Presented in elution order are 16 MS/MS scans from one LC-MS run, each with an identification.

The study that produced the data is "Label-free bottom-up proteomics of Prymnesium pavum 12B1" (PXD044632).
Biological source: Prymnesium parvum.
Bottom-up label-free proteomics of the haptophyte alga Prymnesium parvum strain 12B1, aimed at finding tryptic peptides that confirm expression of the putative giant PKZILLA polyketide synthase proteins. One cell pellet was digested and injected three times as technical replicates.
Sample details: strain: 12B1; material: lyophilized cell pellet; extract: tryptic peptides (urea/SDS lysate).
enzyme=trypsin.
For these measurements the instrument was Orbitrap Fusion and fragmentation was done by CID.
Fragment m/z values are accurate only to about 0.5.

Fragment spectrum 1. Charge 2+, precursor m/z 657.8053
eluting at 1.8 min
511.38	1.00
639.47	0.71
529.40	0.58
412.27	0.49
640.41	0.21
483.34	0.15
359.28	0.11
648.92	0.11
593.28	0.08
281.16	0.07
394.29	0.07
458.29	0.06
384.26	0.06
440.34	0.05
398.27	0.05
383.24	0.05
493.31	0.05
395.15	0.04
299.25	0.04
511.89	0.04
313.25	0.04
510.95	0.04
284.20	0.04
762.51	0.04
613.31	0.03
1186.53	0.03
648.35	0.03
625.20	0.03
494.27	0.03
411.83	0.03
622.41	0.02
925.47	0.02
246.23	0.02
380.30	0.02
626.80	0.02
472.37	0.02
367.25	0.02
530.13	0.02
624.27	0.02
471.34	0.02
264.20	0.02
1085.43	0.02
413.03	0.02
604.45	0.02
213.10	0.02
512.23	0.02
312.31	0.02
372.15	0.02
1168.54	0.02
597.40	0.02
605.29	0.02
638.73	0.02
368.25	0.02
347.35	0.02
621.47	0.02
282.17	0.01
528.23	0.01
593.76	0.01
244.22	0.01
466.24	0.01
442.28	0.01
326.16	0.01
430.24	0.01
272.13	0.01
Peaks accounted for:
* 762.51 = y7
* 925.47 = y8 +Y
* 1085.43 = y9 +C[Carbamidomethyl]
* 1186.53 = y10 +T
* 624.27 = b5
* 472.37 = y4-H2O
* 648.92 = p-H2O++
Candidate: KTC[Carbamidomethyl]YANSSQQK (confidence 0.90)
Calculated monoisotopic mass: 1313.6034 Da
Order not shown by the fragments: N6-K11

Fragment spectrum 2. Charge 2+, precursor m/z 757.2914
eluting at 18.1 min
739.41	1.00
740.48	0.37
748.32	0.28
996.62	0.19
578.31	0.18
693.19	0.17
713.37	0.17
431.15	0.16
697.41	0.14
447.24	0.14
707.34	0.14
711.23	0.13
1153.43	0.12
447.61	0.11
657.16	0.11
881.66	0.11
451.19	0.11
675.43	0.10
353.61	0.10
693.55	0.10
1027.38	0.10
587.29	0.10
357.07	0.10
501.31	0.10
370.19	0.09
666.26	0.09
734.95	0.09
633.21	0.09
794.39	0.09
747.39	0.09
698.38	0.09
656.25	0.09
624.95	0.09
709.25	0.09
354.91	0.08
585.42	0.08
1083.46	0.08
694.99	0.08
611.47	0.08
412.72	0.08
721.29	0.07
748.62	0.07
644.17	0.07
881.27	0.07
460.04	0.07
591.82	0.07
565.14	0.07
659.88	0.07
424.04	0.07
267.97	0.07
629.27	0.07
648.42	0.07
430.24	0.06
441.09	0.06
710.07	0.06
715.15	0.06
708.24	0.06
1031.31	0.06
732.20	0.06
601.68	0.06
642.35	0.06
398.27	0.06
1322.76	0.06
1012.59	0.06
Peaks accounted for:
* 447.24 = y4
* 578.31 = y5 +M
* 707.34 = y6 +E
* 794.39 = y7 +S
* 881.27 = y8 +S
* 1083.46 = y10 +SD
* 656.25 = y12++ +NN
* 431.15 = b4
* 633.21 = b6 +SD
* 430.24 = y4-NH3
* 501.31 = b5-NH3
* 748.32 = p-H2O++
* 708.24 = y6 M+1
Candidate: DSNNSDSSEMSNAR (confidence 0.99)
Calculated monoisotopic mass: 1512.5747 Da
Order not shown by the fragments: D1-S2, S5-D6, S11-R14

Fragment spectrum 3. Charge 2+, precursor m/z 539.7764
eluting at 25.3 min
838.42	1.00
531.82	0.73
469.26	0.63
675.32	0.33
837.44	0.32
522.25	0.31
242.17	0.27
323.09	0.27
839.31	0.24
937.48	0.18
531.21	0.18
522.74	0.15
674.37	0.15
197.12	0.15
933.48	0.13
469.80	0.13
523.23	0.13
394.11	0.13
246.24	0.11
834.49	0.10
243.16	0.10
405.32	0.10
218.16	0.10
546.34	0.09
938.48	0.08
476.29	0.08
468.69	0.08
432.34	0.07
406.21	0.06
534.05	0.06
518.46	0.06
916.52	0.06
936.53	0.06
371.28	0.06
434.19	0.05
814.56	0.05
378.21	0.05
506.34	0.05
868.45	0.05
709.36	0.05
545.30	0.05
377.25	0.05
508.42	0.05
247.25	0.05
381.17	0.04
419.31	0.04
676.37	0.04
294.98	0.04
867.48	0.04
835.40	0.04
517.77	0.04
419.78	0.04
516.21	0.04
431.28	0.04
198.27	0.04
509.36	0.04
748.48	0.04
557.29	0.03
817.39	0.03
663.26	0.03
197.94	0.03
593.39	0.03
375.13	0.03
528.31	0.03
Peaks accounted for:
* 246.24 = y2 +VK
* 431.28 = y4 +GQ
* 545.30 = y5 +N
* 674.37 = y6 +E
* 837.44 = y7 +Y
* 419.31 = y7++
* 936.53 = y8 +V
* 242.17 = b3 +AAV
* 405.32 = b4 +Y
* 528.31 = y5-NH3
* 516.21 = b5-H2O
* 377.25 = a4
Candidate: AAVYENGQVK (confidence 0.90)
Calculated monoisotopic mass: 1077.5455 Da
Order not shown by the fragments: G7-Q8, V9-K10

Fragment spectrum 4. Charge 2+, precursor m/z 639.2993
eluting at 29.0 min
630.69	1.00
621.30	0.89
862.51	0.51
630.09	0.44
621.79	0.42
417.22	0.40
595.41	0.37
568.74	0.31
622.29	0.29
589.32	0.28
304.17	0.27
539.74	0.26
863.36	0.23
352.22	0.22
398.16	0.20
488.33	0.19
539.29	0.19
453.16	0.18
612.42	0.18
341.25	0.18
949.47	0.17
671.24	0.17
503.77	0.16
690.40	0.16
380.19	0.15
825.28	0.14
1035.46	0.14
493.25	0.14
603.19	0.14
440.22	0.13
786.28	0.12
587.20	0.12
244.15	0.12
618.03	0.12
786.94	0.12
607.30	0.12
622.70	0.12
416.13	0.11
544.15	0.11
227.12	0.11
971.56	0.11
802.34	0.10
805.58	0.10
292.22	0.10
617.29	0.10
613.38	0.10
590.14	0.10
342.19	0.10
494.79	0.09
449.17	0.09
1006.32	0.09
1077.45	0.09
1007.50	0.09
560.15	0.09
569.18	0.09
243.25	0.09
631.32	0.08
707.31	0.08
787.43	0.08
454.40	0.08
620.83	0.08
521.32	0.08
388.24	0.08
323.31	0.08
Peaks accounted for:
* 304.17 = y2 +ER
* 417.22 = y3 +L
* 488.33 = y4 +A
* 589.32 = y5 +T
* 690.40 = y6 +T
* 862.51 = y8 +GD
* 949.47 = y9 +S
* 503.77 = y10++ +G
* 1077.45 = y11 +A
* 539.29 = y11++
* 416.13 = b5
* 398.16 = b5-H2O
* 671.24 = b8-H2O
* 244.15 = a3
* 388.24 = a5
* 630.69 = p-H2O++
* 590.14 = y5 M+1
* 863.36 = y8 M+1
Candidate: EAAGSGDTTALER (confidence 0.99)
Calculated monoisotopic mass: 1276.5895 Da
Order not shown by the fragments: E1-A2, G6-D7, E12-R13

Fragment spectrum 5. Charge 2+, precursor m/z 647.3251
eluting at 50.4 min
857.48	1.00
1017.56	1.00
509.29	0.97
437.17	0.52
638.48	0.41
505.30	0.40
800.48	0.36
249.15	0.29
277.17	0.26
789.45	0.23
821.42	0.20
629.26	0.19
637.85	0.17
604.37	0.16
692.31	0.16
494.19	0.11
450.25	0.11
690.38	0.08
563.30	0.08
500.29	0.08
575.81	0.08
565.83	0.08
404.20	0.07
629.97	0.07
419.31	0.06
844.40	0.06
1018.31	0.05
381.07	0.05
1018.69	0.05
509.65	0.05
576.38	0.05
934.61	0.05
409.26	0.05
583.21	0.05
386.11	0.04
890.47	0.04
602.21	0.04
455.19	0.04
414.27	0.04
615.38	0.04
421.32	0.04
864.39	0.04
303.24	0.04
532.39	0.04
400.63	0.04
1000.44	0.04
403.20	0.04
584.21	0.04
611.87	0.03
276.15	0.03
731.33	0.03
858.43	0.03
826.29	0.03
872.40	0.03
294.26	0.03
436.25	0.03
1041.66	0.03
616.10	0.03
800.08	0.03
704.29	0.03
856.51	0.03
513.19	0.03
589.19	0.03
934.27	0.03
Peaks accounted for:
* 276.15 = y2 +EK
* 404.20 = y3 +Q
* 505.30 = y4 +T
* 604.37 = y5 +V
* 800.48 = y7 +PV
* 857.48 = y8 +G
* 1017.56 = y9 +C[Carbamidomethyl]
* 509.29 = y9++
* 565.83 = y10++ +L
* 277.17 = b2 +YL
* 437.17 = b3 +C[Carbamidomethyl]
* 494.19 = b4 +G
* 690.38 = b6 +PV
* 789.45 = b7 +V
* 890.47 = b8 +T
* 872.40 = b8-H2O
* 249.15 = a2
* 409.26 = a3
* 563.30 = a5
* 638.48 = p-H2O++
* 858.43 = y8 M+1
Candidate: YLC[Carbamidomethyl]GPVVTQEK (confidence 0.99)
Calculated monoisotopic mass: 1292.6435 Da
Order not shown by the fragments: P5-V6, E10-K11

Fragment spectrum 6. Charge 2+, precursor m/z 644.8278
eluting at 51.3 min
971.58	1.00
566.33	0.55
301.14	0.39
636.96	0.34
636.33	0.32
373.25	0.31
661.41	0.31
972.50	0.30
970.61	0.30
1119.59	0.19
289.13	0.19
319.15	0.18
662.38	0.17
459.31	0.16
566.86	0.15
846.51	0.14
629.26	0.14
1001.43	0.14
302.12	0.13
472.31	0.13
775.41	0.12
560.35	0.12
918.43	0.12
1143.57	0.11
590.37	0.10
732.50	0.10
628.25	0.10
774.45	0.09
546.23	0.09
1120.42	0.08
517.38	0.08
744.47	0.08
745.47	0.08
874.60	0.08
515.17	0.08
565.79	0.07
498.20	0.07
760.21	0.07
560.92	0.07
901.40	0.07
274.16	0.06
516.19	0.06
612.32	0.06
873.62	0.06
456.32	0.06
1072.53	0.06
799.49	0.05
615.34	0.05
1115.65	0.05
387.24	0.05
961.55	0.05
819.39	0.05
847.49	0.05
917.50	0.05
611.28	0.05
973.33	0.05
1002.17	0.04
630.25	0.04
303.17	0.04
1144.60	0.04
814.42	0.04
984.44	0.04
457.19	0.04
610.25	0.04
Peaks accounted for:
* 546.23 = y6
* 661.41 = y7 +D
* 774.45 = y8 +I
* 873.62 = y9 +V
* 970.61 = y10 +P
* 319.15 = b3 +ASC[Carbamidomethyl]
* 515.17 = b5 +PV
* 628.25 = b6 +I
* 472.31 = y5-NH3
* 301.14 = b3-H2O
* 610.25 = b6-H2O
* 662.38 = y7 M+1
Candidate: ASC[Carbamidomethyl]PVIDGATAVK (confidence 0.99)
Calculated monoisotopic mass: 1287.6493 Da
Order not shown by the fragments: A1-C3, G8-K13

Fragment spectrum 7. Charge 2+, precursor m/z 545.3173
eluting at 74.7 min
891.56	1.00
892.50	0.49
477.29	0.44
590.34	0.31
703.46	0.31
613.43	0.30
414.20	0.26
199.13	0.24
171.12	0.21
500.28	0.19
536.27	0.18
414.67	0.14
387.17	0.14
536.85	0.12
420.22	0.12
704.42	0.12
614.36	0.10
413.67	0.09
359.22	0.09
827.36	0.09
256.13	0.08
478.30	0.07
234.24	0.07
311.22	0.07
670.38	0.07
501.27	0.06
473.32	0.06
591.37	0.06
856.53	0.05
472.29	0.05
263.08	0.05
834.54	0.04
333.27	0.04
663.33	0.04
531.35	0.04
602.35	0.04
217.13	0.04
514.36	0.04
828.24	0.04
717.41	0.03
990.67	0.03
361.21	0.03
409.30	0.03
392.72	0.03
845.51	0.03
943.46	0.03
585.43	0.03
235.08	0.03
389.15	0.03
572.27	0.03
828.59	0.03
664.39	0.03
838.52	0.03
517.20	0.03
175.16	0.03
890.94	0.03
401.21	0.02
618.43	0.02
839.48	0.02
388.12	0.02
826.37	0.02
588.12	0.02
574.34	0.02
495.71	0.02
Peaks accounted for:
* 234.24 = y2 +SK
* 333.27 = y3 +V
* 420.22 = y4 +S
* 477.29 = y5 +G
* 590.34 = y6 +L
* 703.46 = y7 +L
* 834.54 = y8 +M
* 891.56 = y9 +G
* 990.67 = y10 +V
* 199.13 = b2 +VV
* 256.13 = b3 +G
* 387.17 = b4 +M
* 500.28 = b5 +L
* 613.43 = b6 +L
* 670.38 = b7 +G
* 856.53 = b9 +SV
* 943.46 = b10 +S
* 217.13 = y2-NH3
* 572.27 = y6-H2O
* 838.52 = b9-H2O
* 171.12 = a2
* 359.22 = a4
* 472.29 = a5
* 536.27 = p-H2O++
* 388.12 = b4 M+1
* 478.30 = y5 M+1
* 501.27 = b5 M+1
* 591.37 = y6 M+1
* 614.36 = b6 M+1
* 704.42 = y7 M+1
* 892.50 = y9 M+1
Candidate: VVGMLLGSVSK (confidence 0.99)
Calculated monoisotopic mass: 1088.6264 Da
Order not shown by the fragments: none

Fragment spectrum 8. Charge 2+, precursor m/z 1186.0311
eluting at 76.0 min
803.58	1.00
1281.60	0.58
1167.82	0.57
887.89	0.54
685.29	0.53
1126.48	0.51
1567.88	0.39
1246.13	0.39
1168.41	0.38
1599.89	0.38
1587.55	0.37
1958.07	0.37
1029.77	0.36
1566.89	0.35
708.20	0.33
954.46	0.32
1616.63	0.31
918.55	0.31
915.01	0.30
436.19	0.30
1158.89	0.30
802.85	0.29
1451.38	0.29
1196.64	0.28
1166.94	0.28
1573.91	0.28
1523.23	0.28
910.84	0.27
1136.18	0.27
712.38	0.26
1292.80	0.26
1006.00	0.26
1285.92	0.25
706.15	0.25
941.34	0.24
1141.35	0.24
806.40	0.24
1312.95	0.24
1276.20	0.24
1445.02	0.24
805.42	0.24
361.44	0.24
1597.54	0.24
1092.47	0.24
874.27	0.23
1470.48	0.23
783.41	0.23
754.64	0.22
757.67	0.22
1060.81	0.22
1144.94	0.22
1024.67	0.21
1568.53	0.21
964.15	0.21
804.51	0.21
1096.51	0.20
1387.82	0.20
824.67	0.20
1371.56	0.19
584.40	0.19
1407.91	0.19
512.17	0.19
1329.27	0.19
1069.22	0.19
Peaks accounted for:
* 436.19 = y4
* 1587.55 = y15
* 584.40 = b6
* 685.29 = b7 +T
Candidate: ANAVLDTVNSTTC[Carbamidomethyl]GSSELDSSSR (confidence 0.90)
Calculated monoisotopic mass: 2370.0605 Da
Order not shown by the fragments: A1-D6, N9-D19, S20-R23

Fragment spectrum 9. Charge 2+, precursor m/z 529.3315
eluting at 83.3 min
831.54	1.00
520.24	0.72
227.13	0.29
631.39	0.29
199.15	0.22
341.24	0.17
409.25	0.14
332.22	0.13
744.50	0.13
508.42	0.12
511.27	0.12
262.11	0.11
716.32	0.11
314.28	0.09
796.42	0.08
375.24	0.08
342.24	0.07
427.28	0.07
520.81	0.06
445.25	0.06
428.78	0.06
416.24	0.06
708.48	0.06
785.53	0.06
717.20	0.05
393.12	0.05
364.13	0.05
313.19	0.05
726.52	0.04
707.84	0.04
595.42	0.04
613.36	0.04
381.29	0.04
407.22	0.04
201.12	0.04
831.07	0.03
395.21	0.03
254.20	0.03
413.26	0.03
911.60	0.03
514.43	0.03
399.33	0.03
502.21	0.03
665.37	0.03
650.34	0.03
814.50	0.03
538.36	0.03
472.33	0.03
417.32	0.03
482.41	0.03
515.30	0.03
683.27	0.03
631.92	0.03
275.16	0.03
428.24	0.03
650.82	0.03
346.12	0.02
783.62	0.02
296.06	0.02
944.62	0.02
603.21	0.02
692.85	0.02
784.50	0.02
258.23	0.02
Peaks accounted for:
* 275.16 = y2 +QK
* 332.22 = y3 +G
* 445.25 = y4 +L
* 631.39 = y6 +VS
* 744.50 = y7 +I
* 831.54 = y8 +S
* 944.62 = y9 +L
* 227.13 = b2 +LL
* 314.28 = b3 +S
* 783.62 = b8
* 911.60 = b9 +Q
* 814.50 = y8-NH3
* 409.25 = b4-H2O
* 508.42 = b5-H2O
* 595.42 = b6-H2O
* 708.48 = b7-H2O
* 199.15 = a2
* 399.33 = a4
* 520.24 = p-H2O++
Candidate: LLSIVSLGQK (confidence 0.99)
Calculated monoisotopic mass: 1056.6543 Da
Order not shown by the fragments: V5-S6

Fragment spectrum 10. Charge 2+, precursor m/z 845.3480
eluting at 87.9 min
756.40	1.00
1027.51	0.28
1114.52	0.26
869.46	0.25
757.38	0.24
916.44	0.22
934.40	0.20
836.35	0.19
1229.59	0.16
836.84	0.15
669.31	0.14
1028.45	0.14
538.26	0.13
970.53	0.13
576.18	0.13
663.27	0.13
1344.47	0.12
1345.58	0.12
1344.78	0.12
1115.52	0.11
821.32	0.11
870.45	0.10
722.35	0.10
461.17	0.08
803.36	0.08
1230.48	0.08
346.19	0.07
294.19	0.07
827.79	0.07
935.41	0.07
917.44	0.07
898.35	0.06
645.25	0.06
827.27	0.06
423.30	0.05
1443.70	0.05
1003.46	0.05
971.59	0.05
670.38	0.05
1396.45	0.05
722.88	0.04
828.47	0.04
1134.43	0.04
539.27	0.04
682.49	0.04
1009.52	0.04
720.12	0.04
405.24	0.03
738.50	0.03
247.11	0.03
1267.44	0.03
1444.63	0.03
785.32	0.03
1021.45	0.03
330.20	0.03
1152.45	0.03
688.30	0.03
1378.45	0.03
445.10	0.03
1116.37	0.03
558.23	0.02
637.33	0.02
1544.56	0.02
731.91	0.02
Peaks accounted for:
* 294.19 = y2 +FK
* 423.30 = y3 +E
* 538.26 = y4 +D
* 669.31 = y5 +M
* 756.40 = y6 +S
* 869.46 = y7 +I
* 970.53 = y8 +T
* 1027.51 = y9 +G
* 1114.52 = y10 +S
* 1229.59 = y11 +D
* 1344.47 = y12 +D
* 1443.70 = y13 +V
* 722.35 = y13++
* 247.11 = b2 +MD
* 346.19 = b3 +V
* 461.17 = b4 +D
* 576.18 = b5 +D
* 663.27 = b6 +S
* 720.12 = b7 +G
* 821.32 = b8 +T
* 934.40 = b9 +I
* 1021.45 = b10 +S
* 1152.45 = b11 +M
* 1267.44 = b12 +D
* 1396.45 = b13 +E
* 405.24 = y3-H2O
* 1009.52 = y9-H2O
* 558.23 = b5-H2O
* 645.25 = b6-H2O
* 803.36 = b8-H2O
* 916.44 = b9-H2O
* 1003.46 = b10-H2O
* 1134.43 = b11-H2O
* 1378.45 = b13-H2O
* 836.35 = p-H2O++
* 539.27 = y4 M+1
* 670.38 = y5 M+1
* 757.38 = y6 M+1
* 870.45 = y7 M+1
* 917.44 = b9-H2O M+1
* 935.41 = b9 M+1
* 971.59 = y8 M+1
* 1028.45 = y9 M+1
* 1115.52 = y10 M+1
* 1230.48 = y11 M+1
* 1444.63 = y13 M+1
Candidate: MDVDDSGTISMDEFK (confidence 0.99)
Calculated monoisotopic mass: 1688.6910 Da
Order not shown by the fragments: M1-D2, F14-K15

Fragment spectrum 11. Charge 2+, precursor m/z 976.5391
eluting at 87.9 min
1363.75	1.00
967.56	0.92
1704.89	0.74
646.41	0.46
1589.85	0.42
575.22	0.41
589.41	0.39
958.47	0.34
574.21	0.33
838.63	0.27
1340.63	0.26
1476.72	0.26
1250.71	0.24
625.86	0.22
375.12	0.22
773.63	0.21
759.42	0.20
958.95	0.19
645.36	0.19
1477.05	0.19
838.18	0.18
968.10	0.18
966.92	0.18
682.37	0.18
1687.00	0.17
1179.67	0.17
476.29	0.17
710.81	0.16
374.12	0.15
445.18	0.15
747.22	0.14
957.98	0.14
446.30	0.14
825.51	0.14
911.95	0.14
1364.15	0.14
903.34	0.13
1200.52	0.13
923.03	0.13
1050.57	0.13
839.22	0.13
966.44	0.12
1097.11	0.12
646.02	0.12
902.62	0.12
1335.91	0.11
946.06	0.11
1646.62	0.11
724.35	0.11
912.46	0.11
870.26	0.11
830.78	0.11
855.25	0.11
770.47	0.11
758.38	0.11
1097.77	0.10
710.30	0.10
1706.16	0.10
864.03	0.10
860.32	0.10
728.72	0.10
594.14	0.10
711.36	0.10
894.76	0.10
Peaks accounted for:
* 476.29 = y4
* 589.41 = y5 +L
* 773.63 = y7 +AI
* 1340.63 = y12
* 838.63 = b8
* 966.44 = b9 +Q
* 1179.67 = b11 +NV
* 1250.71 = b12 +A
* 1363.75 = b13 +I
* 1476.72 = b14 +L
* 1589.85 = b15 +L
* 1704.89 = b16 +D
* 1687.00 = b16-H2O
* 967.56 = p-H2O++
Candidate: EAAALRPEQNVAILLDTK (confidence 0.99)
Calculated monoisotopic mass: 1951.0738 Da
Order not shown by the fragments: E1-R6, P7-E8, N10-V11, T17-K18

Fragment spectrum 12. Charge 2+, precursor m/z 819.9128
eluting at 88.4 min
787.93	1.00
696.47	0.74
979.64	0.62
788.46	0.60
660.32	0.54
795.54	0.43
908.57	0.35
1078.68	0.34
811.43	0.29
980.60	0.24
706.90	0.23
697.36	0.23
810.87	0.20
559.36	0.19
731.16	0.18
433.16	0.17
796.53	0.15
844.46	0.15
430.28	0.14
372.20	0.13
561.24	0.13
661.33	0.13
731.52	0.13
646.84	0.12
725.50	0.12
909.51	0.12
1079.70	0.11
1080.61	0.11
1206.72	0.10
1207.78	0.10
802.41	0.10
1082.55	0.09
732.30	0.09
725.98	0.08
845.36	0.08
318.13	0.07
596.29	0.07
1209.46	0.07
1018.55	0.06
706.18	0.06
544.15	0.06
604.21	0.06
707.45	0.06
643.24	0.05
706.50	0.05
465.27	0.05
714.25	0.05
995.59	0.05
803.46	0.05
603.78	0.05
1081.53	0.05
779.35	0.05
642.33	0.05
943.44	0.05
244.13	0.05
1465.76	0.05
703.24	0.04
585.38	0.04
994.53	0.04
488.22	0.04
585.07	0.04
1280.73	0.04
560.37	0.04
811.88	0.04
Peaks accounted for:
* 430.28 = y4
* 559.36 = y5 +E
* 696.47 = y6 +H
* 795.54 = y7 +V
* 908.57 = y8 +L
* 979.64 = y9 +A
* 1078.68 = y10 +V
* 1206.72 = y11 +Q
* 725.50 = y13++ +NE
* 433.16 = b3 +[Acetyl]-M[Oxidation]NE
* 561.24 = b4 +Q
* 660.32 = b5 +V
* 731.52 = b6 +A
* 844.46 = b7 +L
* 943.44 = b8 +V
* 1209.46 = b10 +HE
* 1280.73 = b11 +A
* 544.15 = b4-NH3
* 642.33 = b5-H2O
* 643.24 = b5-NH3
* 714.25 = b6-NH3
* 810.87 = p-H2O++
* 560.37 = y5 M+1
* 661.33 = b5 M+1
* 697.36 = y6 M+1
* 796.53 = y7 M+1
* 845.36 = b7 M+1
* 909.51 = y8 M+1
* 980.60 = y9 M+1
* 1079.70 = y10 M+1
Candidate: [Acetyl]-M[Oxidation]NEQVALVHEALAR (confidence 0.99)
Calculated monoisotopic mass: 1637.8195 Da
Order not shown by the fragments: N2-E3, L12-R14

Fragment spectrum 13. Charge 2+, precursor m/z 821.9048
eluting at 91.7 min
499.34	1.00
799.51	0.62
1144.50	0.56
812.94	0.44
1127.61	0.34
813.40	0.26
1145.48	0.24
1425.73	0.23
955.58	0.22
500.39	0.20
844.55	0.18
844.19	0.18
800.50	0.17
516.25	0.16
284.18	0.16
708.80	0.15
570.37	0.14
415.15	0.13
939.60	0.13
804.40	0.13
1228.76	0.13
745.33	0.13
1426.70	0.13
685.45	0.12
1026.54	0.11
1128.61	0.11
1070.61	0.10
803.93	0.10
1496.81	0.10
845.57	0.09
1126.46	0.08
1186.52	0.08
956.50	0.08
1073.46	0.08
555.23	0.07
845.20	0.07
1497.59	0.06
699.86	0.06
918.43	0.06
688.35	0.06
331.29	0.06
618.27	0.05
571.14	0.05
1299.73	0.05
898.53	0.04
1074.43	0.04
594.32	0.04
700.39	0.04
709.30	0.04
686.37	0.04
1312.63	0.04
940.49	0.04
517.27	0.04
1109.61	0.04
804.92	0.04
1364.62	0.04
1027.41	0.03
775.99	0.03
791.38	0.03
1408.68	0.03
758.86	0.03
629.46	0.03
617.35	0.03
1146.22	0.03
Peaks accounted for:
* 594.32 = y4
* 939.60 = y7 +PTF
* 1026.54 = y8 +S
* 1186.52 = y9 +C[Carbamidomethyl]
* 1299.73 = y10 +L
* 699.86 = y11++ +V
* 617.35 = b5
* 1312.63 = a11
* 812.94 = p-H2O++
* 940.49 = y7 M+1
* 1027.41 = y8 M+1
Candidate: MLVLC[Carbamidomethyl]SPTFYQQR (confidence 0.90)
Calculated monoisotopic mass: 1641.8007 Da
Order not shown by the fragments: M1-L2, P7-F9, Y10-R13

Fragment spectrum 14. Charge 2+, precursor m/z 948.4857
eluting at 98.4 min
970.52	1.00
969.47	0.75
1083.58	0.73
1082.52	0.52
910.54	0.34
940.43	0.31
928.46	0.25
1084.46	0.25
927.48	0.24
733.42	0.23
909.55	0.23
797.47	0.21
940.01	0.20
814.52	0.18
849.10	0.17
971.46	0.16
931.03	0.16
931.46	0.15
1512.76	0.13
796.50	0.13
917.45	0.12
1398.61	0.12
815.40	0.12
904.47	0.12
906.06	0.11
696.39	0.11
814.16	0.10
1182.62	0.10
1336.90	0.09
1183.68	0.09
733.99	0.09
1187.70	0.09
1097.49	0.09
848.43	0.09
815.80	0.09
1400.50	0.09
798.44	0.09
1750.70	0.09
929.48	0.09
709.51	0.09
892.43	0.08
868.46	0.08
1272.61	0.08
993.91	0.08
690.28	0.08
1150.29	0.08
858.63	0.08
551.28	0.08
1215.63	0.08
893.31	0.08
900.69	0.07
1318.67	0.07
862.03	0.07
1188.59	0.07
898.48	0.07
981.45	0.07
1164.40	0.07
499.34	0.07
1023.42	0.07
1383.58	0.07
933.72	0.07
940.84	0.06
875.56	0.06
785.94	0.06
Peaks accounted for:
* 709.51 = y6
* 969.47 = y8 +PY
* 1082.52 = y9 +L
* 814.52 = b8
* 927.48 = b9 +L
* 1187.70 = b11 +PY
* 796.50 = b8-H2O
* 797.47 = b8-NH3
* 909.55 = b9-H2O
* 910.54 = b9-NH3
* 940.43 = p-NH3++
* 798.44 = b8-NH3 M+1
* 815.40 = b8 M+1
* 1188.59 = b11 M+1
Candidate: LATVESNVLPYFEQSAK (confidence 0.90)
Calculated monoisotopic mass: 1894.9676 Da
Order not shown by the fragments: L1-V8, P10-Y11, F12-K17

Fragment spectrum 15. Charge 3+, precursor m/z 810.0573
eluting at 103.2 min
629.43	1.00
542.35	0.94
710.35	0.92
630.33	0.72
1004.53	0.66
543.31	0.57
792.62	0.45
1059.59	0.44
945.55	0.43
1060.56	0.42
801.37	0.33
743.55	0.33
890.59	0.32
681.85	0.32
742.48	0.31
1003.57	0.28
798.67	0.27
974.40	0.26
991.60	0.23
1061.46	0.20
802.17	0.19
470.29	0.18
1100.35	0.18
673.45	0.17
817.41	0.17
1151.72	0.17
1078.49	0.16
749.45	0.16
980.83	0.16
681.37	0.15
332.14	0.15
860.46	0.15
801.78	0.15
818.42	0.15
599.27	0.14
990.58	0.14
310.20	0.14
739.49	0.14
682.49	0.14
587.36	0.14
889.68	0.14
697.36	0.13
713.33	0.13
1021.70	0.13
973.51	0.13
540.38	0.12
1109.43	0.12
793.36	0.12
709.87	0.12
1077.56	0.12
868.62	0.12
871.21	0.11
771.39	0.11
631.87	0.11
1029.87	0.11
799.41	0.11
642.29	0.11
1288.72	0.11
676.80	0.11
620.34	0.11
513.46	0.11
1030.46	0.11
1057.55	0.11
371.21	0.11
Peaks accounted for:
* 310.20 = y2 +YK
* 540.38 = y4 +TE
* 817.41 = y6 +NY
* 945.55 = y7 +Q
* 1059.59 = y8 +N
* 1029.87 = y17++
* 371.21 = b4
* 742.48 = b14++
* 799.41 = y6-H2O
Candidate: VLGTPTLDEIQAMNQNYTEYK (confidence 0.90)
Calculated monoisotopic mass: 2427.1628 Da
Order not shown by the fragments: V1-T4, P5-M13, N16-Y17, T18-E19, Y20-K21

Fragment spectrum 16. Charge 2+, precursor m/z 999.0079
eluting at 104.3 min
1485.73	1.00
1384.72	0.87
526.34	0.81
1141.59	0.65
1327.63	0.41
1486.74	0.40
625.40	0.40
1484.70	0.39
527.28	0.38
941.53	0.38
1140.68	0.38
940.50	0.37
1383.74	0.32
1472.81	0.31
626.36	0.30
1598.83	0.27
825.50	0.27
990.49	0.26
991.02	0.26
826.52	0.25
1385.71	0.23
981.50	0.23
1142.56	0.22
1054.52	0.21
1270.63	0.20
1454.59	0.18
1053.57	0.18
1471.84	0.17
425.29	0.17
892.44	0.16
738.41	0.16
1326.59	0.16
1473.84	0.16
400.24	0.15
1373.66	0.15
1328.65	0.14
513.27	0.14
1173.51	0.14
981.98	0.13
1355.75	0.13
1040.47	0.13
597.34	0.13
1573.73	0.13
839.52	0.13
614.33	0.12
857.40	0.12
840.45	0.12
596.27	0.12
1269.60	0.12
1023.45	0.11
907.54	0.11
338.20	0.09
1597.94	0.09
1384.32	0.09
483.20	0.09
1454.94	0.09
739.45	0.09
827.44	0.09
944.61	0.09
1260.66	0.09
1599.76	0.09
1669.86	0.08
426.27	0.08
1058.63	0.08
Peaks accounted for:
* 338.20 = y2 +YR
* 425.29 = y3 +S
* 526.34 = y4 +T
* 625.40 = y5 +V
* 738.41 = y6 +L
* 825.50 = y7 +S
* 940.50 = y8 +D
* 1053.57 = y9 +L
* 1140.68 = y10 +S
* 1269.60 = y11 +E
* 1326.59 = y12 +G
* 1383.74 = y13 +G
* 1484.70 = y14 +T
* 1597.94 = y15 +L
* 400.24 = b4
* 513.27 = b5 +L
* 614.33 = b6 +T
* 857.40 = b9 +GGE
* 944.61 = b10 +S
* 1471.84 = b15
* 597.34 = b6-NH3
* 839.52 = b9-H2O
* 1355.75 = b14-NH3
* 527.28 = y4 M+1
* 739.45 = y6 M+1
Candidate: LTNALTGGESLDSLVTSYR (confidence 0.99)
Calculated monoisotopic mass: 1996.0113 Da
Order not shown by the fragments: L1-A4, Y18-R19